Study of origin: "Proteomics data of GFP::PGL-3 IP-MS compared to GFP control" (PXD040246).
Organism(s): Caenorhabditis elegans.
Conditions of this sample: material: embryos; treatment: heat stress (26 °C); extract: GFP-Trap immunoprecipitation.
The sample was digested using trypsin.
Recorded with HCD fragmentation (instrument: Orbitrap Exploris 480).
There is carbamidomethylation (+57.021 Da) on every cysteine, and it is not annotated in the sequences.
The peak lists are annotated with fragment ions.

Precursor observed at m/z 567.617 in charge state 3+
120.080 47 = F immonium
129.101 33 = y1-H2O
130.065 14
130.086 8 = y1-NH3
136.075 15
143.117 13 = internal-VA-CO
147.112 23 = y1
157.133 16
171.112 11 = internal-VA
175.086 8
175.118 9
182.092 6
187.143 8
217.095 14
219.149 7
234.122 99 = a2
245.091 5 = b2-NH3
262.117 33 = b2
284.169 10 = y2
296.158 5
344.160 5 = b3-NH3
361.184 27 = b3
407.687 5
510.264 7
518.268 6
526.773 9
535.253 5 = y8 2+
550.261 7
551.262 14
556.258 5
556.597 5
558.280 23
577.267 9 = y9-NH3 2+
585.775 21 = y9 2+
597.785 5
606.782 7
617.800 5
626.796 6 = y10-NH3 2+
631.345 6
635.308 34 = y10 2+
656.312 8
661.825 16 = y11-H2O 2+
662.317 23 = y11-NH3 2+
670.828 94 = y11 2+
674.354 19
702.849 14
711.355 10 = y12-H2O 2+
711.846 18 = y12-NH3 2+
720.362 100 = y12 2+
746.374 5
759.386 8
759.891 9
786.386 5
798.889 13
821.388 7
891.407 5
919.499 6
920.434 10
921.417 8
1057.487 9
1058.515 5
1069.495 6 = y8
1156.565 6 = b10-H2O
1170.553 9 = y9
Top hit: NFVAVTEQERENHK (99%)
Modifications: none
Elemental formula: C72H113N23O25
Calculated mass: 1699.8278 Da
Matched intensity: 67%
Bonds covered: 7 of 13
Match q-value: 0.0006
From protein: Cyclin-H (cyh-1, A0A7R9SUL6)
Protein positions: 278-291
Taxon: Caenorhabditis elegans
Measured neutral mass: 1699.829 Da
Order not fixed by the main ion series: N1-F2, E7-N12